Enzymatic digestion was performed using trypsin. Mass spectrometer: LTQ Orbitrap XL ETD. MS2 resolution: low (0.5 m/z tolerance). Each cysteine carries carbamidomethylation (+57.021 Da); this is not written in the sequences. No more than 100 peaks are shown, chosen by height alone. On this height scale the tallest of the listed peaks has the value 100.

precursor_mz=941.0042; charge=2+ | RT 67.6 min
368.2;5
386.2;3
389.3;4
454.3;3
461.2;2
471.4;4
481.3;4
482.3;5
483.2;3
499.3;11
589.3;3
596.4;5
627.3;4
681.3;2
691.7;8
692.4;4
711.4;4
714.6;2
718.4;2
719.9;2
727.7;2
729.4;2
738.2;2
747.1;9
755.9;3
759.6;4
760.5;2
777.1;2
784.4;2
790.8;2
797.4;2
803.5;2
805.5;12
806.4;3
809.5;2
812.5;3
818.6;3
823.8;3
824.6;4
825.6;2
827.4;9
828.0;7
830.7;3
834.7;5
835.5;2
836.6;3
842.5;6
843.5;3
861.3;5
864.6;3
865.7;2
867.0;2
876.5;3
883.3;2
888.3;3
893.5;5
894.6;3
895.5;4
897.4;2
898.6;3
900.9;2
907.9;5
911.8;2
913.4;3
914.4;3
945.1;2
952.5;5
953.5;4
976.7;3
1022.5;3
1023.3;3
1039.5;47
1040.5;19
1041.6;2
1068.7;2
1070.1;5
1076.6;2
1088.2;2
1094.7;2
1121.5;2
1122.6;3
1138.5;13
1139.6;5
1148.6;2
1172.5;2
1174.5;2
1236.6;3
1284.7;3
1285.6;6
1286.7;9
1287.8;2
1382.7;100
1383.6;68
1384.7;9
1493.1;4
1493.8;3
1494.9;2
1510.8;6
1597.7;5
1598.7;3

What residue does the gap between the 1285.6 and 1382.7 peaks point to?
That is a gap of 97.1, so it matches proline (P) (residue mass 97.1).

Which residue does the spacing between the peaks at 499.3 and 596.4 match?
Peak-to-peak difference 97.1; matches proline (P), residue mass 97.1.

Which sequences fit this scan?
  IGISQPFVSFSETVLEK	confident

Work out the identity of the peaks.
  1382.7 y12
  1383.6 y12+i
  1039.5 y9
  1040.5 y9+i
  1138.5 y10
  805.5 y7
  499.3 b5
  747.1 y13-H2O^2
  691.7 y12^2
  1285.6 y11
  842.5 b8
  1510.8 y13
  952.5 y8
  482.3 b5-NH3
  1139.6 y10+i
  596.4 b6
  481.3 b5-H2O
  389.3 y3
  953.5 y8+i
  589.3 y5
  806.4 y7+i
  1493.8 y13-NH3
  1022.5 y9-NH3
  843.5 b8+i
  755.9 y13^2
  1121.5 y10-NH3
  1076.6 b10
  718.4 y6
  1494.9 y13-NH3+i

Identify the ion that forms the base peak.
The m/z 1382.7 peak is y12, meaning the last 12 residues (PFVSFSETVLEK), charge 1+.

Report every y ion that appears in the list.
y3, y5, y6, y7, y8, y9, y10, y11, y12 and y13.

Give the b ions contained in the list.
b5, b6, b8 and b10.

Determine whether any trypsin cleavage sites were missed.
Missed sites: 0.